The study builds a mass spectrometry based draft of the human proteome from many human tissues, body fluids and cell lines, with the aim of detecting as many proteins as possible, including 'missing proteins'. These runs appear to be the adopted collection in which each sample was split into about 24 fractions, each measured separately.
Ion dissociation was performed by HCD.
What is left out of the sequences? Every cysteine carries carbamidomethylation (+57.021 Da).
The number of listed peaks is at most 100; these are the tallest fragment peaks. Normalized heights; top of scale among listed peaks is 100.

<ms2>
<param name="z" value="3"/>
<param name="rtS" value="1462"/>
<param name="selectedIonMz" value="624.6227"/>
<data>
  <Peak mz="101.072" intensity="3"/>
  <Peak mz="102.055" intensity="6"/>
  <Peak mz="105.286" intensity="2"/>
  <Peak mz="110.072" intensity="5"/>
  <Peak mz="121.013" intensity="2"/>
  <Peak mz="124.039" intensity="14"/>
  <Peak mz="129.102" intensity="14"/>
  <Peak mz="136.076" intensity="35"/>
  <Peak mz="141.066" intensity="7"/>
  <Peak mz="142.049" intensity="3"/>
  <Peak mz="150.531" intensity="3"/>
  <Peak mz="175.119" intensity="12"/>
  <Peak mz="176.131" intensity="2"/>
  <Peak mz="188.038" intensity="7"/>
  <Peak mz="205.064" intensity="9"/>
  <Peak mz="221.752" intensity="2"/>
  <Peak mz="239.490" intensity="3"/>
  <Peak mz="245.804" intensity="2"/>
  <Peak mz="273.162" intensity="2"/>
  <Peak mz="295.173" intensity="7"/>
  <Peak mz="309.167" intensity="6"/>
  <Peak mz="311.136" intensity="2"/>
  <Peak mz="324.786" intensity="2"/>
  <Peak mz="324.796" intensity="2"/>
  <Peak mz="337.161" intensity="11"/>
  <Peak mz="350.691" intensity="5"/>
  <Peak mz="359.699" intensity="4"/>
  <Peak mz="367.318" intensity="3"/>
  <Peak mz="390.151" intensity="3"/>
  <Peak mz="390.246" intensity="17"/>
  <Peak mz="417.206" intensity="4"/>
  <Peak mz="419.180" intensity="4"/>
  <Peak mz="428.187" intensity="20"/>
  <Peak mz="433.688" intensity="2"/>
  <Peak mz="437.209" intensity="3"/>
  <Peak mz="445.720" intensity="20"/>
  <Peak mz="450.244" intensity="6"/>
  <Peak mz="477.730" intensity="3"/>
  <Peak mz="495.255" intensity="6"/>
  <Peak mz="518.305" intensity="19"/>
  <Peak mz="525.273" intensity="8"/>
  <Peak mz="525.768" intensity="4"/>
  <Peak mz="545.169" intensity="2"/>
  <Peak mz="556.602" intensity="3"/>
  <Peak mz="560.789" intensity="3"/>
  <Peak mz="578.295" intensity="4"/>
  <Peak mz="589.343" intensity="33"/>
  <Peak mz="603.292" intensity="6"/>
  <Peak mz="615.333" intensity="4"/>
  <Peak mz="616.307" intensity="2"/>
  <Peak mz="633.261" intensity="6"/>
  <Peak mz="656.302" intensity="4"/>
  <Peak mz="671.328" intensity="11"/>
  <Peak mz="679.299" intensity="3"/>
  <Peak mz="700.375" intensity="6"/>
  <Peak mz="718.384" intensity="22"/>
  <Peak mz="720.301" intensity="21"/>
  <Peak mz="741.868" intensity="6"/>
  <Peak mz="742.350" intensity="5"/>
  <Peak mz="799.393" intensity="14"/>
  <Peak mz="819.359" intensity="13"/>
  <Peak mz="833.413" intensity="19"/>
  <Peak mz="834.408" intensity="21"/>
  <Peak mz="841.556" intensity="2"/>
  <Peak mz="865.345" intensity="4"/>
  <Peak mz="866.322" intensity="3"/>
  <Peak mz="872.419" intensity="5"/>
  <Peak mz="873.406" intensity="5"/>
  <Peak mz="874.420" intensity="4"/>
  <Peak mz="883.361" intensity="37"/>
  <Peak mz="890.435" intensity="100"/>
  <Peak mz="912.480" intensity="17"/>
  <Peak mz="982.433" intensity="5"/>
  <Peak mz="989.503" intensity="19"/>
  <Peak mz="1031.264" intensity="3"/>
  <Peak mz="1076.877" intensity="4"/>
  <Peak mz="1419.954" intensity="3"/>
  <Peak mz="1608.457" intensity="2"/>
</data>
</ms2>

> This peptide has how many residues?
17 residues long.

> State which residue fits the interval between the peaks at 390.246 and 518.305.
Measured gap 128.059 versus residue mass 128.059: a match to glutamine (Q).

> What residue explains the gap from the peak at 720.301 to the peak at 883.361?
Between the peaks lies a gap of 163.060, matching tyrosine (Y), for which the residue mass is 163.063.

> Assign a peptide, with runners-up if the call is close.
GM(ox)GQKDSYVGDEAQSKR
Confidence in the match: high

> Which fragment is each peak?
101.072 [immonium Q]; 102.055 [immonium E]; 136.076 [immonium Y]; 141.066 [b2-CH4SO]; 175.119 [y1]; 205.064 [b2]; 295.173 [y5++]; 350.691 [y6-H2O++]; 359.699 [y6++]; 390.246 [y3]; 417.206 [y7++]; 437.209 [y8-NH3++]; 445.720 [y8++]; 495.255 [y9++]; 518.305 [y4]; 556.602 [y15+++]; 589.343 [y5]; 603.292 [precursor-CH4SO+++]; 633.261 [b6]; 656.302 [b7-CH4SO]; 700.375 [y6-H2O]; 718.384 [y6]; 720.301 [b7]; 741.868 [y13++]; 819.359 [b8-CH4SO]; 833.413 [y7]; 834.408 [y15++]; 865.345 [b8-H2O]; 872.419 [y8-H2O]; 873.406 [y8-NH3]; 883.361 [b8]; 890.435 [y8]; 982.433 [b9]; 989.503 [y9]